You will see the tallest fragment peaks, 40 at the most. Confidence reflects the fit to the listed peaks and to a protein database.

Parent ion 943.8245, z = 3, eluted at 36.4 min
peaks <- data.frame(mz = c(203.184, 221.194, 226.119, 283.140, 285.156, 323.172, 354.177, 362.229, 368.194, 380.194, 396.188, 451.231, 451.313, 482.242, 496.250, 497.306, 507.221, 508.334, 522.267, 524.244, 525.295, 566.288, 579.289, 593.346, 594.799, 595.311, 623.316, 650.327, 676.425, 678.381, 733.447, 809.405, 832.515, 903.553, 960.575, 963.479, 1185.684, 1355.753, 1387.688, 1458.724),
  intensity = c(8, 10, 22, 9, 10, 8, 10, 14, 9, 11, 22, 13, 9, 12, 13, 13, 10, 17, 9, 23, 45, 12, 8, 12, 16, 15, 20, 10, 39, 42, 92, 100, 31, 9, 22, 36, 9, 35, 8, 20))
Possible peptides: unassigned

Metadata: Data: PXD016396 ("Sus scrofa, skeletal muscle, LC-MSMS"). Sample species: Sus scrofa domesticus. Enzymatic digestion was performed using trypsin. Note that the data were acquired on Orbitrap Fusion with HCD fragmentation.